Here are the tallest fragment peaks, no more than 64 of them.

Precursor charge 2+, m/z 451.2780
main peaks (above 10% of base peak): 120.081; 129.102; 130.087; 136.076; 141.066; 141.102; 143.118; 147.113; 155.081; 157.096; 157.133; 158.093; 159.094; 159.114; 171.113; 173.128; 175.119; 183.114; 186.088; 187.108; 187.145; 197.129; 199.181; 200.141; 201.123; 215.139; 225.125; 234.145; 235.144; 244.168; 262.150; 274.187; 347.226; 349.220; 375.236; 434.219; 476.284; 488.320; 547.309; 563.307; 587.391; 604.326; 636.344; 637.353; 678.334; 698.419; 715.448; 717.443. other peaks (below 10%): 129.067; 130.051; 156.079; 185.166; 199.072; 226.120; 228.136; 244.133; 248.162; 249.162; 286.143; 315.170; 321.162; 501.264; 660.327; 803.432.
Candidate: SVQVLLSR
Chance of being right: 0.99
Runners-up: n/a
PTMs: none
Molecular formula: C39H72N12O12
Theoretical neutral mass: 900.5393 Da
Explained intensity: 28%
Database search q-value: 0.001
Precursor neutral mass: 900.541 Da
Interpreted peaks: 158.093 y1-NH3 | 159.114 a2 | 175.119 y1 | 187.108 b2 | 262.150 y2 | 315.170 b3 | 349.220 y6-H2O^2 | 375.236 y3 | 488.320 y4 | 587.391 y5 | 698.419 y6-NH3 | 715.448 y6

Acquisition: Sample: Sporothrix sp. Proteins were cut into peptides with trypsin. MS2 spectra: HCD, acquired on Orbitrap Exploris 480.